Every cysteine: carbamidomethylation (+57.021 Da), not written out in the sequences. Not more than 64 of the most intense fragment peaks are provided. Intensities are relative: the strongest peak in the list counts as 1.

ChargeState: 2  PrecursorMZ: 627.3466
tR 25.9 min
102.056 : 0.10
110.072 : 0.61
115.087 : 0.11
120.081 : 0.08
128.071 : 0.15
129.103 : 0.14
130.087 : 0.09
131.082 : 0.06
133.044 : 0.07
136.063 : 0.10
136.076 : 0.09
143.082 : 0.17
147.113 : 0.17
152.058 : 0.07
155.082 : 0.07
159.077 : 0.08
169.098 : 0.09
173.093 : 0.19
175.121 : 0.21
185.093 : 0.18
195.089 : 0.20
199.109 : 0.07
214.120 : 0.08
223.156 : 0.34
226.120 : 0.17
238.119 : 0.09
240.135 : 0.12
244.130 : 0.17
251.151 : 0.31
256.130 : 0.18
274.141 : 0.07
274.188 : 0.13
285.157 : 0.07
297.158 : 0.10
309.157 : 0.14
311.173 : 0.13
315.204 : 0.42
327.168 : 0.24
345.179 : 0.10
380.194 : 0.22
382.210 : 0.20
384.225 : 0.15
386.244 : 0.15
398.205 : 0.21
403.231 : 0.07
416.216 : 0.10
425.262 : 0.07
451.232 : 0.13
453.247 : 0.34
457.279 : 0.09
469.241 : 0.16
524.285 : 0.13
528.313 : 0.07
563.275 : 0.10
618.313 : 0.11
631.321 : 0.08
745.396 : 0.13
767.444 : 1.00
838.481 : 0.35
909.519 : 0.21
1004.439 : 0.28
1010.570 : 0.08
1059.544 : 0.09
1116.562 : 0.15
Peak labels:
ion	m/z
y1+	147.113
y3+	315.204
y4+	386.244
y5+	457.279
y6+	528.313
y9+	767.444
y9++	384.225
y10+	838.481
y11+	909.519
y12+	1010.570
b2+	143.082
b3+	244.130
b4+	345.179
b5+	416.216
y1-H2O+	129.103
y1-NH3+	130.087
b3-H2O+	226.120
b4-H2O+	327.168
b5-H2O+	398.205
b6-H2O+	469.241
a2+	115.087
int(AAA)	214.120
int(AAP)	240.135
int(ATT-H2O)	256.130
int(ATT)	274.141
int(AAAA)	285.157
int(AAPA)	311.173
int(PAAAA)	382.210
int(PAAAAA)	453.247
Candidate sequences:
#1 AATTAAPAAAAAPAK, confident
Calculated mass: 1252.6776 Da | Explained intensity: 52% | Cleavages seen: 10 of 14 | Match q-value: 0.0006

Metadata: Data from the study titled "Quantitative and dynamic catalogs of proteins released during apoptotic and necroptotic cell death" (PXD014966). Derived from Homo sapiens. Conditions of this sample: time: 7 h; method: label-free. Peptides were produced with trypsin as the protease. Fragmentation was done with HCD.